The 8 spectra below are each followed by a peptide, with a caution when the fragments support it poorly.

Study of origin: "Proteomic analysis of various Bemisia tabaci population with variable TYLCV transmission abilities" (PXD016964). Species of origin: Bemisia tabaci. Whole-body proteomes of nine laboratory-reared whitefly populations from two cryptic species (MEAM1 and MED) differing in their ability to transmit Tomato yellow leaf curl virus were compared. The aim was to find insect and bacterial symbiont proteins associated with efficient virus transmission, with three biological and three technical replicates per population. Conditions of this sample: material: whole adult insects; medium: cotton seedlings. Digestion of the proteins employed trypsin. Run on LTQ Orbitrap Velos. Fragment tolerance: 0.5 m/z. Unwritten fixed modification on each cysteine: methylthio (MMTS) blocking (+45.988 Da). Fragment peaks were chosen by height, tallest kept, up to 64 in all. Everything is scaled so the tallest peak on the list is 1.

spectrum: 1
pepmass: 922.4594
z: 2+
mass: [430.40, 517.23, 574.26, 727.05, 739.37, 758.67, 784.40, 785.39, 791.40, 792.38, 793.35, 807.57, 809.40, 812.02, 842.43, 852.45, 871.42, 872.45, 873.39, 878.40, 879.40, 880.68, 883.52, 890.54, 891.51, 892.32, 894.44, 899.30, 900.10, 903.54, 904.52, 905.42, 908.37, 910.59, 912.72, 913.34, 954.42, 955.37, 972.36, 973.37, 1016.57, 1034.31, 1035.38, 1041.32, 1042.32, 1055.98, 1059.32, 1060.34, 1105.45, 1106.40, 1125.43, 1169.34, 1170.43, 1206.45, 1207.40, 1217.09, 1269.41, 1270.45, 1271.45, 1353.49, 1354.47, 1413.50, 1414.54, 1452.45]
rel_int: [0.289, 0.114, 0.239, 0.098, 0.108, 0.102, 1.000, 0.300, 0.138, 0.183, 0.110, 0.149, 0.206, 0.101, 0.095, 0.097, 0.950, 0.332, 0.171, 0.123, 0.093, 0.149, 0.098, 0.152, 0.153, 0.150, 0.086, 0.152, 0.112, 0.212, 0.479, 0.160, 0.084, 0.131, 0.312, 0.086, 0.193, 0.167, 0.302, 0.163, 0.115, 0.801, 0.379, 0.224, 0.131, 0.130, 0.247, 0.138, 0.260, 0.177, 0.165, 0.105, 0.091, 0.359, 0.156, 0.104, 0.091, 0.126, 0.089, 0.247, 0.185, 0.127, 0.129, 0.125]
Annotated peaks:
y4: 430.40
y5: 517.23
y6: 574.26
y14++: 727.05
y8: 784.40
y8 isotope: 785.39
b7-H2O: 791.40
b7-NH3: 792.38
b7-NH3 isotope: 793.35
b7: 809.40
y9: 871.42
y9 isotope: 872.45
precursor-H2O++: 912.72
b8-H2O: 954.42
b8: 972.36
b8 isotope: 973.37
y10: 1034.31
y10 isotope: 1035.38
b9-H2O: 1041.32
b9-H2O isotope: 1042.32
b9: 1059.32
b9 isotope: 1060.34
y11: 1105.45
y11 isotope: 1106.40
y12: 1206.45
y12 isotope: 1207.40
b11: 1269.41
y13: 1353.49
y13 isotope: 1354.47
b13: 1413.50
b13 isotope: 1414.54
y14: 1452.45
Top hit: YNIVM(ox)TAYSPLGSPSAR with an M+1 precursor - 0.99
Intensity explained: 67%; Bonds covered: 10 of 16; Measured neutral mass: 1842.904 Da (M+1 peak); Order taken from the database: Y1-I3, P10-L11, P14-R17

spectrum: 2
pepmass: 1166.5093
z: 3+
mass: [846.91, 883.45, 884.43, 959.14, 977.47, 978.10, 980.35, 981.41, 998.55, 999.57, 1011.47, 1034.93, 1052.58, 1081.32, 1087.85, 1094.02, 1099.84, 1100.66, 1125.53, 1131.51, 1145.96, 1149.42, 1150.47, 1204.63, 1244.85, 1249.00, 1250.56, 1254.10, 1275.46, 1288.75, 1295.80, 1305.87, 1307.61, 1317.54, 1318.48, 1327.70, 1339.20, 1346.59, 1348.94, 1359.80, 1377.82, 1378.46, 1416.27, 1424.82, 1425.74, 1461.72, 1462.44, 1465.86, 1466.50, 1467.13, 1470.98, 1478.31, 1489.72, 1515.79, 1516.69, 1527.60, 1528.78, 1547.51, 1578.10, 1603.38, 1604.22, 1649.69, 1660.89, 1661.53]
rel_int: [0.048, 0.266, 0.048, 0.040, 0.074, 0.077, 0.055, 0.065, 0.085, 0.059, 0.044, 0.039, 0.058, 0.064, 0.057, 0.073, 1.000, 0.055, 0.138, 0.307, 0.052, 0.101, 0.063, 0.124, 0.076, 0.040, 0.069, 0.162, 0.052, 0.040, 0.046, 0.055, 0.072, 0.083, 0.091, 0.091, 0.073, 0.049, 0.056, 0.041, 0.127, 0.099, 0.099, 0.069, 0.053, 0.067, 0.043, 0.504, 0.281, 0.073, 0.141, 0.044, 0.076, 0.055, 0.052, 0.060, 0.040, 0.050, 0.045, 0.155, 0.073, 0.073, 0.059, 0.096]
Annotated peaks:
b21++: 1204.63
b22++: 1254.10
b23++ or y24-H2O++: 1318.48
y24++: 1327.70
y25++: 1378.46
b25-H2O++: 1416.27
y26++: 1470.98
b26++: 1489.72
b29++: 1661.53
Top hit: DNLTLWTSDMQGDGETEQKEQ(deam)VQDVEDLDAS - 0.35; DNLTLWTSDMQGDGETEQ(deam)KEQVQDVEDLDAS - 0.25; DNLTLWTSDMQ(deam)GDGETEQKEQVQDVEDLDAS - 0.20
Same sequence; the site is what is uncertain.
Measured neutral mass: 3496.506 Da

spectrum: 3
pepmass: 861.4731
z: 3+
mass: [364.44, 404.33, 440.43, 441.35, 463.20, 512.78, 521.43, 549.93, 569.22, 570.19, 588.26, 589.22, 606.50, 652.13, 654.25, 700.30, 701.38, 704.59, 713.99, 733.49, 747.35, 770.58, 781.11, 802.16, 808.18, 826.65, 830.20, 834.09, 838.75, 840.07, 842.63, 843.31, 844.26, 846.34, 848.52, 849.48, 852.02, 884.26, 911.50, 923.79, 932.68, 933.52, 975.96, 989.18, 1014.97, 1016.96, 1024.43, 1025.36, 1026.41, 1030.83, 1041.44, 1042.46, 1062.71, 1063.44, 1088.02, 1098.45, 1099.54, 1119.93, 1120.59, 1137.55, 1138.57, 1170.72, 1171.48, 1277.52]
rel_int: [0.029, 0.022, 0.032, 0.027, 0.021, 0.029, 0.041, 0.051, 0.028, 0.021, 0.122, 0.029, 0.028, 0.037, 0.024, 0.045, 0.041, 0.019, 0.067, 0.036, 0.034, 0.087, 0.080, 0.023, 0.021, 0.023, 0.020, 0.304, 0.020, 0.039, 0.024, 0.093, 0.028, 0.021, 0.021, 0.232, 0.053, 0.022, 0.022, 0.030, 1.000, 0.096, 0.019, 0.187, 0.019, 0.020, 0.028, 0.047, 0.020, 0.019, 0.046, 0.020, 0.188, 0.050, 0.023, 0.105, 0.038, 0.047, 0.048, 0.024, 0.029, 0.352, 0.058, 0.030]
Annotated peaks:
b5-NH3: 588.26
b5-NH3 isotope: 589.22
y11++: 606.50
b6-H2O: 700.30
y13++: 713.99
y14++: 770.58
b8-H2O: 911.50
y17++: 932.68
y18++: 989.18
y19++: 1062.71
y10: 1098.45
y10 isotope: 1099.54
b10-H2O: 1137.55
b10-NH3: 1138.57
y21++: 1170.72
Top hit: QITDM(ox)LPNILSQLGPEGLTQLKR with an M+1 precursor - 0.99
Intensity explained: 52%; Bonds covered: 8 of 22; Measured neutral mass: 2581.397 Da (M+1 peak); Order taken from the database: Q1-I2, T3-D4, P7-I9, S11-Q12, G14-R23

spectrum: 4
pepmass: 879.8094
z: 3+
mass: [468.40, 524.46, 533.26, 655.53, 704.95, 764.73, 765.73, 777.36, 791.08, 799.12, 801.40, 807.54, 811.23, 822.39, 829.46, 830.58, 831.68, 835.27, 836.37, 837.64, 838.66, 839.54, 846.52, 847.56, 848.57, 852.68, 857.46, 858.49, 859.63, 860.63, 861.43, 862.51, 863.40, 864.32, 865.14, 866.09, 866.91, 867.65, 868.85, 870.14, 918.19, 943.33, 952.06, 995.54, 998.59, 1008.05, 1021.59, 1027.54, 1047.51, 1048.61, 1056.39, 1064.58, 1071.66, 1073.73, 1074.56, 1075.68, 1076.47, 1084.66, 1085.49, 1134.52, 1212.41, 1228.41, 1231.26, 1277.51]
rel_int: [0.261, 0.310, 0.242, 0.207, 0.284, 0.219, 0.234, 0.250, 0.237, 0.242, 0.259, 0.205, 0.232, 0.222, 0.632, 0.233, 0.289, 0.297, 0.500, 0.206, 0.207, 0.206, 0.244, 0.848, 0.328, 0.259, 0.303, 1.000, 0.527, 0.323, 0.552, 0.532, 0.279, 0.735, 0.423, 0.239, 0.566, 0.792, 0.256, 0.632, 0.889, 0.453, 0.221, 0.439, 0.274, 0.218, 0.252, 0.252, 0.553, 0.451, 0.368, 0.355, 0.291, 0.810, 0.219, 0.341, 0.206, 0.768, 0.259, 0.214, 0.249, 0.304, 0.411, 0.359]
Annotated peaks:
b11++ or y12-H2O++: 655.53
b12++: 704.95
b14++: 791.08
y7-H2O: 811.23
y7: 829.46
y7 isotope: 830.58
b15++: 847.56
y8: 943.33
b18++ or a9: 1021.59
y18++: 1027.54
y9: 1056.39
y11: 1228.41
Top hit: IDKLLHESLM(ox)LVTALNPHIGYDK with an M+1 precursor - 0.85
Intensity explained: 18%; Bonds covered: 5 of 22; Measured neutral mass: 2636.406 Da (M+1 peak); Order taken from the database: I1-L5, H6-V12, T13-A14, P17-K23

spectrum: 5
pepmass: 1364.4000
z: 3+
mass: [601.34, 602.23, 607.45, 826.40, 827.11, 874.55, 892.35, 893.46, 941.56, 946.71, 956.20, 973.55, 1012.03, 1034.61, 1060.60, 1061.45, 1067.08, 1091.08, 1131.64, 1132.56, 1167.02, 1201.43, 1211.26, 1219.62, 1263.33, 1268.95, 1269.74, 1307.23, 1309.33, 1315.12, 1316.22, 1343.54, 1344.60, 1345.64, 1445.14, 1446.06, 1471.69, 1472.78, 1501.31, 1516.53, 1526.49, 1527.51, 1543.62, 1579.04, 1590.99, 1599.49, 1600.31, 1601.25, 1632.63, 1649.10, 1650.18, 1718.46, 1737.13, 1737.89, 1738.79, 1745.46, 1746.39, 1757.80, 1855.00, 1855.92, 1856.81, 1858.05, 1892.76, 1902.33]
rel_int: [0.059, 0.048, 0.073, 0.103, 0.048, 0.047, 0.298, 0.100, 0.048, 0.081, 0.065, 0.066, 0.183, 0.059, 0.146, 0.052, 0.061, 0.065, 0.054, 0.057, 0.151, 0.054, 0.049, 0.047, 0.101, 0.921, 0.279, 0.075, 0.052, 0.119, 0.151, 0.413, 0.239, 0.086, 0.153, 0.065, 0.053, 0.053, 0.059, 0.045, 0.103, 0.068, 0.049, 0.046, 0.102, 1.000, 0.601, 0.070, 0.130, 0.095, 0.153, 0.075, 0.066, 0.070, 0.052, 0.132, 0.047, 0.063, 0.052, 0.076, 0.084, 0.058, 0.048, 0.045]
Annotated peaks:
y7: 826.40
b9: 892.35
b9 isotope: 893.46
b20-H2O++: 946.71
y8: 973.55
b21++: 1012.03
y9 or b22++: 1060.60
b24++: 1167.02
y37+++: 1268.95
y38+++: 1307.23
b39+++: 1315.12
y12: 1343.54
y12 isotope: 1344.60
y28++: 1445.14
y13: 1471.69
y13 isotope: 1472.78
y29++: 1501.31
y31++: 1599.49
b33++: 1632.63
y32++: 1649.10
y16: 1757.80
Top hit: GLDPATTHVPVIGGHSGVTIIPVISQAKPSVSFPQPELDK with an M+2 precursor - 0.55; GLDPATTHVPVIGGHSGVTIIPVISQ(deam)AKPSVSFPQPELDK with an M+1 precursor - 0.25; GLDPATTHVPVIGGHSGVTIIPVISQAKPSVSFPQ(deam)PELDK with an M+1 precursor - 0.05
The 1 Da shift has two readings: isotope or deamidation.
Measured neutral mass: 4090.178 Da (M+2 peak)

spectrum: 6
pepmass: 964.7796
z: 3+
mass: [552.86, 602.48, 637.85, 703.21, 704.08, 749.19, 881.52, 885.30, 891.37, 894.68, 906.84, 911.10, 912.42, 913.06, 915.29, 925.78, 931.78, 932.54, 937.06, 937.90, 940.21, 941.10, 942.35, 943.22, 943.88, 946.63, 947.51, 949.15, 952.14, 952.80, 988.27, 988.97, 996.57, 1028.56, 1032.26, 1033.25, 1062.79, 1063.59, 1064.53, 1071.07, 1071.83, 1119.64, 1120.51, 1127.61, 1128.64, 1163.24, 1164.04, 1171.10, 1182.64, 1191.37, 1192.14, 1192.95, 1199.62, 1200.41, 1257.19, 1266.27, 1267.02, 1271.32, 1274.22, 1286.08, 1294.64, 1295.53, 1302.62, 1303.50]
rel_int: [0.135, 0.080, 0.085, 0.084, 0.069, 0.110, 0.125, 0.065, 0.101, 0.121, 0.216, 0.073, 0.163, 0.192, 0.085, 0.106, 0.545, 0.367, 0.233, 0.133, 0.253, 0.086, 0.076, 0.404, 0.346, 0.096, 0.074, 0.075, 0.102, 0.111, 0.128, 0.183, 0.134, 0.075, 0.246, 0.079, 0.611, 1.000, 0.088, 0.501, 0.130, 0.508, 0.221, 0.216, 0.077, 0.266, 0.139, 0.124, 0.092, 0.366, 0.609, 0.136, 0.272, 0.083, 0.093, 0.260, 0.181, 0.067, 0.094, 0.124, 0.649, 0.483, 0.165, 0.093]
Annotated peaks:
y10++: 552.86
y11++: 602.48
y12++: 637.85
b8-H2O: 749.19
y16++: 881.52
b17-H2O++: 885.30
y8: 891.37
b17++: 894.68
y26+++ or y17++: 931.78
y18++: 988.97
y19++: 1062.79
y20++: 1119.64
y21++: 1163.24
y22++: 1191.37
y23++: 1266.27
y24++: 1294.64
Top hit: VGM(ox)GCGSICITQEVMAVGRPQGTAVYR with an M+1 precursor - 0.98
Intensity explained: 32%; Bonds covered: 12 of 26; Measured neutral mass: 2891.317 Da (M+1 peak); Order taken from the database: V1-M3, I10-T11, Q12-M15, G18-R19, P20-R27

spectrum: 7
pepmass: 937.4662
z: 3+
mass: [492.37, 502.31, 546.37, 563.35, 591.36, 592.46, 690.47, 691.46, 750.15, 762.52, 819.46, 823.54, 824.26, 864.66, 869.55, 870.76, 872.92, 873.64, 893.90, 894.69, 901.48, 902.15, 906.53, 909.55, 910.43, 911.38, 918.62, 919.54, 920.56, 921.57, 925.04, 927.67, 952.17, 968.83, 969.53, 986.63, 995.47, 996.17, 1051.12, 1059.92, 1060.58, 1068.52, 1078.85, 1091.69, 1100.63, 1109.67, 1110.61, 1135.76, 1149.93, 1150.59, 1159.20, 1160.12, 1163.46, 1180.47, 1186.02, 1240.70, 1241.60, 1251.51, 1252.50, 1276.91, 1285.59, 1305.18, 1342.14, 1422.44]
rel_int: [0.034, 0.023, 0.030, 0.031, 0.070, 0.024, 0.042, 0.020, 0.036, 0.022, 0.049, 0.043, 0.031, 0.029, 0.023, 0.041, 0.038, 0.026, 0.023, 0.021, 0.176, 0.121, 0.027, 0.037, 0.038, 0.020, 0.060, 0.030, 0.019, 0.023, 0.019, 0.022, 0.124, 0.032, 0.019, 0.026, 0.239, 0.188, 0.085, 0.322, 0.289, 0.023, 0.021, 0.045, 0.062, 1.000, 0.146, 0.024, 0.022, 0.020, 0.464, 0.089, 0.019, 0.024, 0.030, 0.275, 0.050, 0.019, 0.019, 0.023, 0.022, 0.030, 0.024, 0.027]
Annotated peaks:
b5: 492.37
b6: 591.36
y15++: 750.15
b8: 819.46
y16++: 823.54
y9: 869.55
y18++: 901.48
b9: 906.53
y19++: 952.17
y20++: 995.47
y21-H2O++: 1051.12
y21++: 1059.92
y11: 1068.52
y22++: 1109.67
y23++: 1159.20
y24++: 1240.70
y25++: 1305.18
Top hit: AGAEYVVESTGVFTTIDKASAHLEGGAK with an M+2 precursor - 0.99
Intensity explained: 60%; Bonds covered: 12 of 27; Measured neutral mass: 2809.377 Da (M+2 peak); Order taken from the database: A1-A3, G11-V12, T14-D17, K18-A19, S20-K28

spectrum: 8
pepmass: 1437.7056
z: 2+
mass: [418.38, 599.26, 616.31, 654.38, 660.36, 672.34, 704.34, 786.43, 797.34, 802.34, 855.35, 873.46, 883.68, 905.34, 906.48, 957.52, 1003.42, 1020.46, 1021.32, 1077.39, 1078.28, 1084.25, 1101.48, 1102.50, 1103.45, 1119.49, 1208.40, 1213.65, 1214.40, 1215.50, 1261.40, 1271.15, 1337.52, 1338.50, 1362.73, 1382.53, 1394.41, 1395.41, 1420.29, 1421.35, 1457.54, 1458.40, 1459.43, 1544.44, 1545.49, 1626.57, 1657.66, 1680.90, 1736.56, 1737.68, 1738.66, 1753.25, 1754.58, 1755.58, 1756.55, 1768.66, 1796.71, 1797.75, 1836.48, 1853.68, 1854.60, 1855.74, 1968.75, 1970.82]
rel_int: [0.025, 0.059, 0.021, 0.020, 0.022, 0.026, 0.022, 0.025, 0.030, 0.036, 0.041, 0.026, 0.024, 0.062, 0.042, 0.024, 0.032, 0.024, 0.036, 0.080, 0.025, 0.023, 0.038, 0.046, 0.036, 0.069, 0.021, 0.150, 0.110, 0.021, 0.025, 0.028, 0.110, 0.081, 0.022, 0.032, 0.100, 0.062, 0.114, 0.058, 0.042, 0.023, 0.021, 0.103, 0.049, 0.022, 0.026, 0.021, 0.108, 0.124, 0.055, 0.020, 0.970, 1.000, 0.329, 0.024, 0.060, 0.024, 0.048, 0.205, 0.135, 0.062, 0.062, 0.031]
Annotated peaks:
b6-NH3: 599.26
b6: 616.31
y6: 660.36
b8: 802.34
b9-H2O: 855.35
y8: 905.34
y8 isotope: 906.48
y10: 1077.39
y10 isotope: 1078.28
b11-H2O: 1101.48
b11-NH3: 1102.50
b11-NH3 isotope: 1103.45
b11: 1119.49
y23++: 1213.65
y11: 1214.40
y11 isotope: 1215.50
y12-H2O: 1382.53
y13: 1457.54
y13 isotope: 1458.40
y14: 1544.44
y14 isotope: 1545.49
y15: 1657.66
y16-H2O: 1736.56
y16-H2O isotope: 1737.68
y16: 1754.58
y16 isotope: 1755.58
a17: 1768.66
b17: 1796.71
b17 isotope: 1797.75
y17 or b18: 1853.68
b19: 1968.75
Top hit: IGYNPASVAFVPISGWHGDNMLEPSSK with an M+1 precursor - 0.98
Intensity explained: 69%; Bonds covered: 11 of 26; Measured neutral mass: 2873.397 Da (M+1 peak); Order taken from the database: I1-N4, P5-A6, S7-V8, A9-V11, G15-W16, G18-D19, N20-M21, L22-K27